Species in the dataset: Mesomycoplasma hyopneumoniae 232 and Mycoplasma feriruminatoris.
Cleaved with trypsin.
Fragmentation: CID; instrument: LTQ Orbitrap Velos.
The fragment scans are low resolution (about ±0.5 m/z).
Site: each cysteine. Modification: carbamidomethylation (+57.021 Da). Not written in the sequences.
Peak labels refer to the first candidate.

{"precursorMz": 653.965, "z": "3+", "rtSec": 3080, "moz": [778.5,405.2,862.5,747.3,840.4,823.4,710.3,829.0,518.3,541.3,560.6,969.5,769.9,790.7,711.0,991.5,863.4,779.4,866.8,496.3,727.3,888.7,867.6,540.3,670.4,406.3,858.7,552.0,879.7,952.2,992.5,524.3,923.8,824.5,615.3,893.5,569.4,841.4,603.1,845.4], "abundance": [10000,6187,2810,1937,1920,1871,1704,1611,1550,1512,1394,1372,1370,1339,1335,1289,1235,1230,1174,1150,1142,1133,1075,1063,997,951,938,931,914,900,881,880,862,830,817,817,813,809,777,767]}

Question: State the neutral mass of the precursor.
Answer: (m/z − 1.00728) × 3 = 1958.873 Da.

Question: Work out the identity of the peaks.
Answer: 405.2 y3, 406.3 y3 iso1, 496.3 y8 2+, 518.3 y4, 541.3 b5, 615.3 y5-NH3, 670.4 b6, 710.3 b7-NH3 or y12 2+, 727.3 b7, 747.3 y6, 778.5 b14 2+, 829.0 b15 2+, 840.4 b8, 841.4 b8 iso1, 845.4 y7-NH3, 862.5 y7, 863.4 y7 iso1, 888.7 y15 2+, 893.5 b16 2+, 969.5 b9, 991.5 y8, 992.5 y8 iso1

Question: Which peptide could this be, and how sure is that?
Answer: AINNQEGLEEDDNITER (very likely, 90%)